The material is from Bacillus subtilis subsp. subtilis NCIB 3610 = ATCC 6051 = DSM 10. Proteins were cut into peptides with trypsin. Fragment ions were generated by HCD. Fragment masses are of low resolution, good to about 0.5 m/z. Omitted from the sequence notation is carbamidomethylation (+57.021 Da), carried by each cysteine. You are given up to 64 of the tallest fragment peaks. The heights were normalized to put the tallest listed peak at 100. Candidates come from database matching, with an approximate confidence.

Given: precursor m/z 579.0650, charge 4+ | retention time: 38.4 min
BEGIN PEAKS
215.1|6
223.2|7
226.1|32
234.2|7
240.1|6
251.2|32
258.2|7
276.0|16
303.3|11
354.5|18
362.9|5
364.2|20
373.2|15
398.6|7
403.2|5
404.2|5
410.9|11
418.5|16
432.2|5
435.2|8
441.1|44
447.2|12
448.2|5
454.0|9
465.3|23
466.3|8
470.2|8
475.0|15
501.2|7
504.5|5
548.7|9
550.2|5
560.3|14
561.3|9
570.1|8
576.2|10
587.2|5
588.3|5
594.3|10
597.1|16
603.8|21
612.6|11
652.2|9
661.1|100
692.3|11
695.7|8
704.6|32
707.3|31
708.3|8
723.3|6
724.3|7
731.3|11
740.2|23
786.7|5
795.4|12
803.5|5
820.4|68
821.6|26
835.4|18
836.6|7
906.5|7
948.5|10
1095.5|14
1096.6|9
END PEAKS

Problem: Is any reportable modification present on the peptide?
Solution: No modification to report.

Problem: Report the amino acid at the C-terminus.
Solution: It is lysine (K).

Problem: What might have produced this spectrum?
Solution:
- IHITLEQASPQFKPFTGDRK, probability 99%

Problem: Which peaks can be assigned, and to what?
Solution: a2 at 223.2 | b2 at 251.2 | y2 at 303.3 | b6^2 at 354.5 | b3 at 364.2 | y7^2 at 410.9 | b7^2 or y3 at 418.5 | y11^3 at 441.1 | b4-H2O at 447.2 | b4-H2O M+1 at 448.2 | b8^2 at 454.0 | b4 at 465.3 | b4 M+1 at 466.3 | y4 or y8^2 at 475.0 | b5-H2O at 560.3 | y5 at 576.2 | y10^2 at 612.6 | y11^2 at 661.1 | y12^2 at 704.6 | b6 at 707.3 | b6 M+1 at 708.3 | y6 at 723.3 | y13^2 at 740.2 | y7-NH3 at 803.5 | y7 at 820.4 | b7 at 835.4 | b8 at 906.5 | y8 or b17^2 at 948.5 | y9 at 1095.5 | y9 M+1 at 1096.6

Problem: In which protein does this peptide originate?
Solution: Uncharacterized isomerase YfhB (yfhB, O31570), residues 116 to 135.

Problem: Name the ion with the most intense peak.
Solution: m/z 661.1: y11^2, the last 11 residues (PQFKPFTGDRK), charge 2+.